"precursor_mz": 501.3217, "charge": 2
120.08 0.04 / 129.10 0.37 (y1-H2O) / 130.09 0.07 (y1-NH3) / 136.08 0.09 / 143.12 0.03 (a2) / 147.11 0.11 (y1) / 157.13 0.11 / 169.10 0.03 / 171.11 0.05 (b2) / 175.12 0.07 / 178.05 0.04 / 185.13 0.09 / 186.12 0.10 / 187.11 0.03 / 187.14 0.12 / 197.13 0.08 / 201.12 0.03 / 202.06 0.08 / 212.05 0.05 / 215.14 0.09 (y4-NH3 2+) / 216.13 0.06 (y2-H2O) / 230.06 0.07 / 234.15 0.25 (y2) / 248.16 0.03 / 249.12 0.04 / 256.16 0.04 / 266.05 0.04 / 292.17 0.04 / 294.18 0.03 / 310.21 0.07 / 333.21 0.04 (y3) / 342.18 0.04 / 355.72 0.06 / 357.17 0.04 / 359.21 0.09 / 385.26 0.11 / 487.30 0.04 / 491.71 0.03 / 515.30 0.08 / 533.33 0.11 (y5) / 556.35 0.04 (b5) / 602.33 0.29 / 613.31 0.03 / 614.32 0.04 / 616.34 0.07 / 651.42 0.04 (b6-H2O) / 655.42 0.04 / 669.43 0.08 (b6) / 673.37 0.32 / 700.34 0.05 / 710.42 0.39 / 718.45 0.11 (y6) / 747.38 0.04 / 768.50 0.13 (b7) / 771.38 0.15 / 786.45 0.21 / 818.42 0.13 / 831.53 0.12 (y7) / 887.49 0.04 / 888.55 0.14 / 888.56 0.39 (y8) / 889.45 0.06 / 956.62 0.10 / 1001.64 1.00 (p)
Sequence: LGLK(cam)SLVSK, probability 0.45 or LGIK(cam)SLVSK, probability 0.45
Measured neutral mass: 1000.629 Da

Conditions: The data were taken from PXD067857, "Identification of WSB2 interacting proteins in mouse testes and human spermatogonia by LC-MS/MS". The study covers Homo sapiens and Mus musculus. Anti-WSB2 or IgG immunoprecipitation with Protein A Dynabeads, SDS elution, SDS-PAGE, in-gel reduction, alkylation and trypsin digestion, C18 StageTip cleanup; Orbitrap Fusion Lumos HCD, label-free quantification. Proteolytic enzyme: trypsin. Instrument | Orbitrap Fusion Lumos. Fragment peaks have been charge-reduced to 1+ wherever their charge could be determined.